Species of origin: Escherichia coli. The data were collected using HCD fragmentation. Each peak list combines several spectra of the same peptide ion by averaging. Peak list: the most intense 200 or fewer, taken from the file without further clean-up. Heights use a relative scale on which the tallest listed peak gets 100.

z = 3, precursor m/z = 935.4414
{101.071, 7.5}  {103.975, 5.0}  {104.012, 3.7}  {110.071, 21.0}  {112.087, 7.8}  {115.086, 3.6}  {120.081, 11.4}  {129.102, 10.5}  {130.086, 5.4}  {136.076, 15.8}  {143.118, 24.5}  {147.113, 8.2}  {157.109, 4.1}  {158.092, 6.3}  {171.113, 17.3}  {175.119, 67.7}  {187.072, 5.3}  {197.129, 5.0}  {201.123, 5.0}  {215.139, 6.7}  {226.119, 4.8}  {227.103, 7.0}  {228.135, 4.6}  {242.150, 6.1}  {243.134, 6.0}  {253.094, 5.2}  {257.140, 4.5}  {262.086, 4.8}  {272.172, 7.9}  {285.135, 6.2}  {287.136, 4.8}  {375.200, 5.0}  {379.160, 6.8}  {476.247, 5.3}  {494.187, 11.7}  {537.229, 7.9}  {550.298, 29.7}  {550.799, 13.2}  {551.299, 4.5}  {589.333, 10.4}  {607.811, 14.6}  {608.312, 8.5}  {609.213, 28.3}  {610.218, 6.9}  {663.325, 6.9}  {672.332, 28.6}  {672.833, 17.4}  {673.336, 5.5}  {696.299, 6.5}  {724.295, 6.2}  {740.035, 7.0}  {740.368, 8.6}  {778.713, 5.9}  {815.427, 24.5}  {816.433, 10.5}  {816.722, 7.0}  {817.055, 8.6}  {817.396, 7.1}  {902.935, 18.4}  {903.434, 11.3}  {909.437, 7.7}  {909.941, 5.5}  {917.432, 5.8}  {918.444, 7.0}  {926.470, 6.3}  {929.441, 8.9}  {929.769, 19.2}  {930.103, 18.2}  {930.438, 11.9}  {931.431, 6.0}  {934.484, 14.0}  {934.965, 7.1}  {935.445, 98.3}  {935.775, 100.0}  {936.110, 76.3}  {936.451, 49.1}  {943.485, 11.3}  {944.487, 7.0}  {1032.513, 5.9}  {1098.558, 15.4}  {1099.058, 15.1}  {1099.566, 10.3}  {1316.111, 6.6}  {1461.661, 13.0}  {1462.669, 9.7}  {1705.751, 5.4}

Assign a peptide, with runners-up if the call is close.
GLADDDHFVGLAIDEDRQPELTAER + a sodium ion in place of a proton (+21.982 Da) (site open) [0.99]

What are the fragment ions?
immonium Q	101.07
immonium H	110.07
immonium R-NH3	112.09
immonium F	120.08
a2	143.12
y1-H2O	157.11
y1-NH3	158.09
b2	171.11
y1	175.12
int(LT-H2O)	197.13
int(LT)	215.14
int(QP)	226.12
int(PE)	227.10
b3	242.15
int(EL)	243.13
int(DH)	253.09
int(HF-CO)	257.14
int(HF)	285.14
y2-NH3	287.14
y3	375.20
b4	379.16
y4	476.25
b5	494.19
y9^2	550.30
y9^2+i	550.80
y9^2+2i	551.30
y5	589.33
y10^2	607.81
y10^2+i	608.31
b6	609.21
b6+i	610.22
y11-H2O^2	663.33
y11^2	672.33
y11^2+i	672.83
y11^2+2i	673.34
y7	815.43
y7+i	816.43
precursor-H2O^3	929.44
precursor-NH3^3	929.77
precursor-NH3^3+i	930.10
precursor-NH3^3+2i	930.44
precursor^3	935.45
precursor^3+i	935.78
precursor^3+2i	936.11
precursor^3+3i	936.45
y8	943.49
y8+i	944.49
y19^2	1098.56
y19^2+i	1099.06
y19^2+2i	1099.57
b14	1461.66
b14+i	1462.67

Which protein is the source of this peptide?
Flavodoxin 1 (fldA, P61949), residues 132 to 156.

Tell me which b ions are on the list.
b2, b3, b4, b5, b6 and b14.

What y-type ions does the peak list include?
y1, y3, y4, y5, y7, y8, y9, y10, y11 and y19.